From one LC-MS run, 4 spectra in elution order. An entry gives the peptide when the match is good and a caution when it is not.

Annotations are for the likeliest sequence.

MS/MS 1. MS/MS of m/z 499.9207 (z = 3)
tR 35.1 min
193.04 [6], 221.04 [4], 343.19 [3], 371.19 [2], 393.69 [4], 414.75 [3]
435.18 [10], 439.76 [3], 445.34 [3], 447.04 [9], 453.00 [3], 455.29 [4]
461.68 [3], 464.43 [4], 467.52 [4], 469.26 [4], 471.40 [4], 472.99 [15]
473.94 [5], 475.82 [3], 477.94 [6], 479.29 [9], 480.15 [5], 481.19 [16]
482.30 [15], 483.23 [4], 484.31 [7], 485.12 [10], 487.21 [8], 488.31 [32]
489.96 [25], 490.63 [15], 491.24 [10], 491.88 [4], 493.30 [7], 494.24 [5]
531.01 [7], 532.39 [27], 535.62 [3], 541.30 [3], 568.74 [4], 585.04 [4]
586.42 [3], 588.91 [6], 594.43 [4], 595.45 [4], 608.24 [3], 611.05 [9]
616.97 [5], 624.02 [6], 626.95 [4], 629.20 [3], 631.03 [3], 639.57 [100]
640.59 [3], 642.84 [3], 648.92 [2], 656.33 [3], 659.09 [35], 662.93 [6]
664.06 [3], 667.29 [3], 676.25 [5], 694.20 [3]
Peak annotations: no assignments
ID: not identified

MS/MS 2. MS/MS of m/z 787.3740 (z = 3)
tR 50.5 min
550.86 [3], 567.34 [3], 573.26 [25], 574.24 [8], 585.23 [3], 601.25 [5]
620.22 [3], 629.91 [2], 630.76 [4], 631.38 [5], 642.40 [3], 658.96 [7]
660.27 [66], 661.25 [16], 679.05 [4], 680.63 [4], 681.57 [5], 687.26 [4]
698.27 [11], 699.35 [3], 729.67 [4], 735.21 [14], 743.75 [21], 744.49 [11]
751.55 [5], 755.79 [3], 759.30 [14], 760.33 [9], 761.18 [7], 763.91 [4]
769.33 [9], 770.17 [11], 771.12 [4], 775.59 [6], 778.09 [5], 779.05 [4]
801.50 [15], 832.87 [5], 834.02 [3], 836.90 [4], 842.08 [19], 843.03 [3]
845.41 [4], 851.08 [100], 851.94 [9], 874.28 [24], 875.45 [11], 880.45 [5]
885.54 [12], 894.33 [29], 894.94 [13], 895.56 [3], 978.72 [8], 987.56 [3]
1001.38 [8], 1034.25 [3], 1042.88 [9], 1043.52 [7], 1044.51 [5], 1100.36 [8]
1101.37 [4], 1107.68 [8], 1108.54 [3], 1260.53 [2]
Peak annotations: 573.26 (y5); 660.27 (y6 +S); 759.30 (y7 +V); 987.56 (y9 +LD); 845.41 (b8); 1001.38 (b10 +GV); 1100.36 (b11 +V); 550.86 (b11++); 601.25 (b12++ +T); 743.75 (b15++ +NGL); 894.33 (b18++ +DVS); 1042.88 (b21++ +PAE); 874.28 (y8 or a9); 574.24 (y5 isotope); 661.25 (y6 isotope); 760.33 (y7 isotope); 1101.37 (b11 isotope)
ID: GSGQEEEKGVVTNGLDVSPAEEK via the M+1 peak
P(correct): 90%
Stretches of unproven order: G1-K8, G9-V10, N13-G14, P19-E21, E22-K23

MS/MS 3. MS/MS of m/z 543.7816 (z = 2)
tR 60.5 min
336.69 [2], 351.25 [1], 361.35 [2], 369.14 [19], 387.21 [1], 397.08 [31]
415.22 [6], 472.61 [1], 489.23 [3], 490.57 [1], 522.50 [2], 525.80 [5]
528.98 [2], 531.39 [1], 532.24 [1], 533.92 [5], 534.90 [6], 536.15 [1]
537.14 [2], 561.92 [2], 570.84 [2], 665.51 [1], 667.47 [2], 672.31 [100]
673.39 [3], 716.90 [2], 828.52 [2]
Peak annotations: 672.31 (y5); 336.69 (y5++); 828.52 (y7 +GV); 415.22 (b4); 397.08 (b4-H2O); 534.90 (precursor-H2O++); 673.39 (y5 isotope)
ID: EEGVPTLWR
P(correct): 55%

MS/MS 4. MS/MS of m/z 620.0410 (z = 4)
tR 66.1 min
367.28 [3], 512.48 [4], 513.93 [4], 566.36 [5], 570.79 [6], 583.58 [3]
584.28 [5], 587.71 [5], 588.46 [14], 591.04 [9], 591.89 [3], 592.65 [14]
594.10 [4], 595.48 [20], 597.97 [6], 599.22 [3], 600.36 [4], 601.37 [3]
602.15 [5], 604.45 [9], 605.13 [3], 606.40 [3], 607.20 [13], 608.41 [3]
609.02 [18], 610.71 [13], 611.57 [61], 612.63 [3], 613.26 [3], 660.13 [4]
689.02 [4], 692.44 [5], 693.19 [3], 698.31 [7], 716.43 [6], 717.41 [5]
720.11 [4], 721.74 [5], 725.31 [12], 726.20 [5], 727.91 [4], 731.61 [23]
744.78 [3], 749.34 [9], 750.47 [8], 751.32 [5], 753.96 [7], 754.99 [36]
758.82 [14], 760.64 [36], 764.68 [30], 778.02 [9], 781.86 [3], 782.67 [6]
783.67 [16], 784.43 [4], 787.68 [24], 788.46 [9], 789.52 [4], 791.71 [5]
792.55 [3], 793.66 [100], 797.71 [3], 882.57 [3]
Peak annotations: no assignments
ID: none found

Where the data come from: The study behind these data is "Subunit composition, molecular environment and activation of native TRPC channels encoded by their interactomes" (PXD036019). The study's record names Mus musculus and Rattus norvegicus. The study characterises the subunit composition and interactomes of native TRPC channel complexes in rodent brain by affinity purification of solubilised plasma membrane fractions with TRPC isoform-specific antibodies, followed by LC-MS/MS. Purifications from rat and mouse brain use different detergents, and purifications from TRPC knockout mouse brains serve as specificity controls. Recorded for this sample: material: brain plasma membrane-enriched fraction; extract: solubilised in ComplexioLyte CL-91. The digestion used trypsin. Fragmentation type: CID. Fragments were measured at unit resolution, so match them within 0.5 m/z.